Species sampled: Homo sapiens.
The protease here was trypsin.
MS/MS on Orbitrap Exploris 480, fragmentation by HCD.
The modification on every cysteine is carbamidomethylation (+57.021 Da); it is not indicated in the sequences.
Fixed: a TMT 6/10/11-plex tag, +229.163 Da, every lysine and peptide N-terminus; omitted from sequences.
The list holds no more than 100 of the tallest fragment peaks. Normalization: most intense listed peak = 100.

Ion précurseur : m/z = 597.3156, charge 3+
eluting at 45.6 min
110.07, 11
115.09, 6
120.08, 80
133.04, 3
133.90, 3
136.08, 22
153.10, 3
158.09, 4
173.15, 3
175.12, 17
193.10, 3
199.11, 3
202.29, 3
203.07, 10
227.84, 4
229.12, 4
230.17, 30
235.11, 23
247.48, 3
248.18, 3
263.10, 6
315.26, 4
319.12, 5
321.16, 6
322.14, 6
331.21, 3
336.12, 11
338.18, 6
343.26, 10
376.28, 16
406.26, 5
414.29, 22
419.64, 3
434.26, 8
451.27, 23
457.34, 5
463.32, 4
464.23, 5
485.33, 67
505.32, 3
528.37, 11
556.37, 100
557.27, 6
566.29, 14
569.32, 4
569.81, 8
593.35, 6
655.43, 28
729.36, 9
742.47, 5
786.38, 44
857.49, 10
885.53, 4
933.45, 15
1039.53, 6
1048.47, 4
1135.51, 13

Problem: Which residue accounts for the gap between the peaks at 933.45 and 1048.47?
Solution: The distance between the peaks is 115.02, which fits the residue mass of asparagine (N) with deamidation, 115.03.

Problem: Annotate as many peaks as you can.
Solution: y_1 +R at 175.12; y_2 +Y at 338.18; y_3 +L at 451.27; y_4 +D at 566.29; y_5 +Y at 729.36; y_6 +G at 786.38; y_7 +F at 933.45; y_8 +N[Deamidated] at 1048.47; y_9 +S at 1135.51; b_1 +L at 343.26; b_2 +A at 414.29; b_3 +A at 485.33; b_4 +A at 556.37; b_5 +V at 655.43; b_6 +S at 742.47; b_7 +N[Deamidated] at 857.49; y_1-NH3 at 158.09; y_2-NH3 at 321.16; a_1 at 315.26; a_3 at 457.34; a_4 at 528.37; int SN[Deamidated] at 203.07; int DL at 229.12; int N[Deamidated]F-CO at 235.11; int N[Deamidated]F at 263.10; int GYD at 336.12; immonium F at 120.08; immonium Y at 136.08; tag ion at 230.17

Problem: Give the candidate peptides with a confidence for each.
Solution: LAAAVSN[Deamidated]FGYDLYR (confidence 99%)

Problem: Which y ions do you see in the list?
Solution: y1, y2, y3, y4, y5, y6, y7, y8 and y9.

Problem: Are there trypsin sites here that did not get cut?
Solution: None were missed.

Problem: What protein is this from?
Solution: Pigment epithelium-derived factor (SERPINF1, P36955), residues 54 to 67; the same sequence is also encoded elsewhere (other genes: 1).